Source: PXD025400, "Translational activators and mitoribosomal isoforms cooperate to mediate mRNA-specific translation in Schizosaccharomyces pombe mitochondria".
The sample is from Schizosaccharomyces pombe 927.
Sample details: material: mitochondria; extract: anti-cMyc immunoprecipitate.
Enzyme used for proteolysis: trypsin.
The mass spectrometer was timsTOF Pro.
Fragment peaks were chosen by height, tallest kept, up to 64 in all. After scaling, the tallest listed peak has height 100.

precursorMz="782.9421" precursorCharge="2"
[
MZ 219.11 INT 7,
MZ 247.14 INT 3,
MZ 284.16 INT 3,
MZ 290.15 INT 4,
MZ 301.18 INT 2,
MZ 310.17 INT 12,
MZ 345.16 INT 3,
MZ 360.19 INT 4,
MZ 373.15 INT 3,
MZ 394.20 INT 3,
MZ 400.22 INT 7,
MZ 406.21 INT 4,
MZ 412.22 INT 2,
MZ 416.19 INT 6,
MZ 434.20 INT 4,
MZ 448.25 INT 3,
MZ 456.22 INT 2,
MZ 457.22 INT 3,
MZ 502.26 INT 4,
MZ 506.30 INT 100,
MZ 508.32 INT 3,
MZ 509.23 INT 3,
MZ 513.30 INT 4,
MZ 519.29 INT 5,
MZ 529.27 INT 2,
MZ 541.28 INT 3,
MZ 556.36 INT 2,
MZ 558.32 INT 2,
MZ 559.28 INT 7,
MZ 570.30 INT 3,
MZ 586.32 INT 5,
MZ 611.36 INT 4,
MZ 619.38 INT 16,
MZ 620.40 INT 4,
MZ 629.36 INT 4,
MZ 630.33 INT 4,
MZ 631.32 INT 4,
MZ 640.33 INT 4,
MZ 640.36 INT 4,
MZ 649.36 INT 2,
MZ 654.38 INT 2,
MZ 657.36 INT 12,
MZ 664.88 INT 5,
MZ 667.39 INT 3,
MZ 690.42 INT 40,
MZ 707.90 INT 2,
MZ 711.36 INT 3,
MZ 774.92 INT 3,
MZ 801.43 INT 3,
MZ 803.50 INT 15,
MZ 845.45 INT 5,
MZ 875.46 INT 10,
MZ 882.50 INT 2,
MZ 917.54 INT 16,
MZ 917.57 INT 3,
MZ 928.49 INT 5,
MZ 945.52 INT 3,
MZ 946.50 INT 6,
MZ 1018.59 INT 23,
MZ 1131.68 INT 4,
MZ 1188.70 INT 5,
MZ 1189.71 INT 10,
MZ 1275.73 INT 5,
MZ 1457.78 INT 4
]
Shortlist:
  AFASGLTNLALPVYK (confidence 0.99)
Formula: C74H117N17O20
Explained intensity: 65%
Bond coverage: 11 of 14
Identified fragments: 219.11 b2; 290.15 b3; 310.17 y2; 360.19 int. PVY; 406.21 a5; 416.19 b5-H2O; 434.20 b5; 506.30 y4; 529.27 b6-H2O; 619.38 y5; 630.33 b7-H2O; 664.88 y13-H2O^2; 690.42 y6; 803.50 y7; 875.46 b9; 917.54 y8; 928.49 b10-H2O; 946.50 b10; 1018.59 y9; 1131.68 y10; 1188.70 y11; 1275.73 y12